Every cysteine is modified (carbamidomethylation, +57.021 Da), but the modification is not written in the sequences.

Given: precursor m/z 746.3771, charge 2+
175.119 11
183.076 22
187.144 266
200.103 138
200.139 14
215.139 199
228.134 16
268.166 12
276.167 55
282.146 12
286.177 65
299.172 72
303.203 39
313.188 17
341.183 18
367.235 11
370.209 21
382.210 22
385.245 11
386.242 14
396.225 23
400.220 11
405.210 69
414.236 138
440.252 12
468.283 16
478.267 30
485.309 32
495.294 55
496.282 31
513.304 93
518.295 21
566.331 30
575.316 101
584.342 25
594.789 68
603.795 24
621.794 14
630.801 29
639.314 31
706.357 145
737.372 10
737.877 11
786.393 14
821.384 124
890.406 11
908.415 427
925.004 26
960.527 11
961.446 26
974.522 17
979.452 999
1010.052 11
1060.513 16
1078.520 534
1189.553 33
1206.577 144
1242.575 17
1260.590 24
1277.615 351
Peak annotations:
y1: 175.119
a2: 187.144
int(AQ): 200.103
int(QV-CO): 200.139
b2: 215.139
int(QV): 228.134
b3-H2O: 268.166
y2: 276.167
b3: 286.177
int(AQV): 299.172
int(IAQ): 313.188
int(AQVA): 370.209
a4: 386.242
b4-H2O: 396.225
y3: 405.210
b4: 414.236
a5: 485.309
b5-H2O: 495.294
b5-NH3: 496.282
b5: 513.304
y4: 518.295
b6-H2O: 566.331
y5: 575.316
b6: 584.342
y11-H2O++: 594.789
y11++: 603.795
y12-NH3++: 630.801
y12++: 639.314
y6: 706.357
parent-H2O++: 737.372
parent-H2O++ isotope: 737.877
b8: 786.393
y7: 821.384
y8-H2O: 890.406
y8: 908.415
y9-H2O: 961.446
y9: 979.452
y10-H2O: 1060.513
y10: 1078.520
y11-NH3: 1189.553
y11: 1206.577
y12-NH3: 1260.590
y12: 1277.615
Match: TIAQVASDMGIETR - 0.99
Mods: none; Chemical formula: C61H106N18O23S; Monoisotopic mass: 1490.7399 Da; Precursor error: -0.2 ppm; Backbone bonds with an ion: 12 of 13; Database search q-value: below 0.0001; Source protein: Branched-chain-amino-acid aminotransferase (ilvE2, A0A0D8FYL4); Protein positions: 224-237; Measured neutral mass: 1490.740 Da

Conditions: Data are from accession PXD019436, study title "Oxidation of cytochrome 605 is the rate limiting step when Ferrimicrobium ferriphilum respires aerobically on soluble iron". Sample species: Ferrimicrobium acidiphilum DSM 19497. Conditions of this sample: strain: DSM 19497; material: cells. The peptides result from digestion with trypsin. Peptides were fragmented with HCD and the spectra were recorded on Orbitrap Fusion.